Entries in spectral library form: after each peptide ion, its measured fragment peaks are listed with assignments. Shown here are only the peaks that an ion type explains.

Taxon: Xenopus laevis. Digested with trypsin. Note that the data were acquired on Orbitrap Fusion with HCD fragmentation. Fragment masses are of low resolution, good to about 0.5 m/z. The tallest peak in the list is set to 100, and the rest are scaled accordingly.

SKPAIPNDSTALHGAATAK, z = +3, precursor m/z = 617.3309
| 1353.5 | 21 | y14;
| 1256.4 | 7 | y13;
| 1142.7 | 4 | y12;
| 1027.4 | 4 | y11;
| 940.3 | 6 | y10;
| 818.0 | 15 | y17^2;
| 768.4 | 12 | y8;
| 734.1 | 21 | y15^2;
| 677.5 | 94 | y14^2;
| 589.2 | 18 | b12-H2O^2;
| 568.8 | 38 | b18^3;
| 518.2 | 18 | y6;
| 480.1 | 8 | b5-NH3;
| 470.8 | 10 | y10^2;
| 216.2 | 10 | b2;
| 147.0 | 14 | y1;
| 129.1 | 100 | y1-H2O
Match probability: 99%

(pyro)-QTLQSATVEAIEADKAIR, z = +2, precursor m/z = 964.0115
| 1386.7 | 24 | y13;
| 1316.6 | 26 | y12 13C;
| 1315.6 | 43 | y12;
| 1215.6 | 23 | y11 13C;
| 1214.5 | 32 | y11;
| 1116.4 | 31 | y10 13C;
| 1115.4 | 100 | y10;
| 986.5 | 41 | y9;
| 802.4 | 26 | y7;
| 801.6 | 23 | y15^2;
| 728.4 | 24 | y14-H2O^2;
| 612.3 | 29 | b6;
| 594.2 | 28 | b6-H2O;
| 541.2 | 29 | b5;
| 523.2 | 33 | b5-H2O;
| 487.1 | 27 | y4;
| 454.1 | 50 | b4;
| 341.1 | 25 | y3-H2O;
| 175.1 | 29 | y1
Match probability: 99%